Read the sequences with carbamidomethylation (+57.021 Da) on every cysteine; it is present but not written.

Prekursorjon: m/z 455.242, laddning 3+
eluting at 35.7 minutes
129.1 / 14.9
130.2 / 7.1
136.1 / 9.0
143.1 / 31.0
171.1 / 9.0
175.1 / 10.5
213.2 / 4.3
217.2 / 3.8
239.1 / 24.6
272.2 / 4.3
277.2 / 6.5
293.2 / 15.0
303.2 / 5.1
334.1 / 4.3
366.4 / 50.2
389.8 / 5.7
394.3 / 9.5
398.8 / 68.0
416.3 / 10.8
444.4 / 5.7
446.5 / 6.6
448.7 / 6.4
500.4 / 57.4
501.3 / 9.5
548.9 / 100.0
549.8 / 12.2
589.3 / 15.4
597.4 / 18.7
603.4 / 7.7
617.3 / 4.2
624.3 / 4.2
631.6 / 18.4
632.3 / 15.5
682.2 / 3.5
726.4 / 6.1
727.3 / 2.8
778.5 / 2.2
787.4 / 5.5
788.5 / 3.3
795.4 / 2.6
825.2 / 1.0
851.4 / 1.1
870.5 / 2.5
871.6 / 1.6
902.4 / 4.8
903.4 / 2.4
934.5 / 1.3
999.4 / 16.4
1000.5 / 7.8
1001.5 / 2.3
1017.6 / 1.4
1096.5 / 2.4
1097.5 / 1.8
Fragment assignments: 175.1 [y1] | 303.2 [y2] | 416.3 [y3] | 277.2 [y4²⁺] | 624.3 [y5] | 787.4 [y6] | 394.3 [y6²⁺] | 902.4 [y7] | 999.4 [y8] | 500.4 [y8²⁺] | 334.1 [y8³⁺] | 1096.5 [y9] | 548.9 [y9²⁺] | 366.4 [y9³⁺] | 597.4 [y10²⁺] | 398.8 [y10³⁺] | 171.1 [b2] | 444.4 [b5-H2O] | 143.1 [a2] | 136.1 [imm(Y)] | 788.5 [y6 13C] | 903.4 [y7 13C] | 1000.5 [y8 13C] | 1097.5 [y9 13C]
Proposed peptide: GLPPPDYAHLQR
Confidence: confident
PTMs: none | Chemical formula: C62H94N18O17 | Explained intensity: 69% | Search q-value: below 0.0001 | Order not shown by the fragments: G1-L2

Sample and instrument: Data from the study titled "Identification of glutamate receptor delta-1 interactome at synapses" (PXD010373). Sample: Mus musculus. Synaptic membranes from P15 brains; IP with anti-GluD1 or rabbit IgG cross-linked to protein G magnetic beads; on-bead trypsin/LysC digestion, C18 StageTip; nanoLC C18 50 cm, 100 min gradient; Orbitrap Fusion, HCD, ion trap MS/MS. Conditions of this sample: strain: Swiss; material: brain synaptic membrane fraction; time: postnatal day 15; extract: immunoprecipitation, on-bead tryptic digest. Peptides were produced with trypsin as the protease. For these measurements the instrument was Orbitrap Fusion Lumos and fragmentation was done by HCD. Fragments were measured at unit resolution, so match them within 0.5 m/z.